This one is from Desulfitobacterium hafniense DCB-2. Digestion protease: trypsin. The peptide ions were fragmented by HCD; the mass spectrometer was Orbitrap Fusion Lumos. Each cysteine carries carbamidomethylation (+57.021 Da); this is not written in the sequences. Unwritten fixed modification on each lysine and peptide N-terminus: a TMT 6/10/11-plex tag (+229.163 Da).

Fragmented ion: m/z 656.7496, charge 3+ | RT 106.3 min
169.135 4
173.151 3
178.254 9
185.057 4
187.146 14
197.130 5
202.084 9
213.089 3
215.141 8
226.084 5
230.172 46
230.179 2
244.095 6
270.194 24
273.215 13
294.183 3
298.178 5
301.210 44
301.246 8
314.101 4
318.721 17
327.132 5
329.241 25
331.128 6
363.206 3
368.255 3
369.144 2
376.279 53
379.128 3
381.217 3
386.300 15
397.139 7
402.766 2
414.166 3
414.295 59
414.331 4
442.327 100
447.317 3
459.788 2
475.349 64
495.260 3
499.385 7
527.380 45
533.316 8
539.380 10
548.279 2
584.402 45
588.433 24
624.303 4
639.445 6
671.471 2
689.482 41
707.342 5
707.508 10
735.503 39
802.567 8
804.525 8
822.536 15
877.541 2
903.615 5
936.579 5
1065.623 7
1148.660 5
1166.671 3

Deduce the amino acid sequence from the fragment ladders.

Precursor (3+) at m/z 656.7496: neutral mass 1967.227 Da.

y series read C-terminus first; origin at water plus a proton (19.018):
y1 376.279: +357.261 = K(+229.16)
y2 475.349: +99.070 = V
y3 588.433: +113.084 = L/I
y4 689.482: +101.049 = T
y5 802.567: +113.085 = L/I
y6 903.615: +101.048 = T
Remaining mass between the last y ion and MH+: 1064.62 = residues left unassigned

The b ions, taken from the N-terminus, build up from a proton (1.007):
b1 329.241: +328.234 = V with the terminal +229.16
b2 442.327: +113.086 = L/I
b3 539.380: +97.053 = P
b5 735.503: +196.123 = maybe P + V; order not shown
b6 822.536: +87.033 = S
b7 936.579: +114.043 = N
b8 1065.623: +129.044 = E
b9 1166.671: +101.048 = T

Together the steps give VLP<196.123>SNETLTLVK, with each open stretch written as its mass. I and L are not distinguished.

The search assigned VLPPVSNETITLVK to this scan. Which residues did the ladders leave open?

196.123 = PV (calculated 196.121)
Peptide mass: 1967.207 Da (calculated).

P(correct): 0.99
What each peak is: 169.135 [internal-PV-CO], 187.146 [internal-TI-CO], 197.130 [internal-PV], 202.084 [internal-SN], 215.141 [internal-TI], 226.084 [internal-NE-H2O], 230.172 [intact tag], 244.095 [internal-NE], 294.183 [internal-PPV], 301.246 [a1], 329.241 [b1], 331.128 [internal-SNE], 376.279 [y1], 381.217 [internal-PPVS], 414.331 [a2], 442.327 [b2], 475.349 [y2], 495.260 [internal-PPVSN], 539.380 [b3], 588.433 [y3], 624.303 [internal-PPVSNE], 671.471 [y4-H2O], 689.482 [y4], 707.508 [a5], 735.503 [b5], 802.567 [y5], 804.525 [b6-H2O], 822.536 [b6], 903.615 [y6], 936.579 [b7], 1065.623 [b8], 1148.660 [b9-H2O], 1166.671 [b9]